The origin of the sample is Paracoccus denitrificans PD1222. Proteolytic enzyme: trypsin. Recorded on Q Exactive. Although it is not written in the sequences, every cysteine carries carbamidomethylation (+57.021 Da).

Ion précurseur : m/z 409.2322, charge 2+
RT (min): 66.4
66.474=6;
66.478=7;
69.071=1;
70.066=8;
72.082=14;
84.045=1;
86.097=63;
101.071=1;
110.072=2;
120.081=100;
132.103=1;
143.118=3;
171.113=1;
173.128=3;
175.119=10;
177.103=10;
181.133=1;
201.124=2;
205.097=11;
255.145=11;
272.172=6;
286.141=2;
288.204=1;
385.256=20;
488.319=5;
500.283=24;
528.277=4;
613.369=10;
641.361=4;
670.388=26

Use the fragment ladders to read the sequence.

The neutral mass of the precursor (m/z 409.2322, 2+) is 816.450 Da.

y series, read from the C-terminus, beginning at water plus a proton (19.018):
y1 175.119: +156.101 = R
y2 272.172: +97.053 = P
y3 385.256: +113.084 = L/I
y4 500.283: +115.027 = D
y5 613.369: +113.086 = L/I
y6 670.388: +57.019 = G
MH+ - last y ion: 147.07 = F

Matched peptide: FGIDLPR. Calculated mass: 816.449 Da. Note that the steps do not separate L from I.

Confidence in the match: almost certain
Fragment ions: 70.066 P immonium; 86.097 L/I immonium; 120.081 F immonium; 143.118 internal GI-CO; 171.113 internal GI; 175.119 y1; 177.103 a2; 205.097 b2; 255.145 y2-NH3; 272.172 y2; 286.141 internal GID; 385.256 y3; 500.283 y4; 528.277 b5-H2O; 613.369 y5; 670.388 y6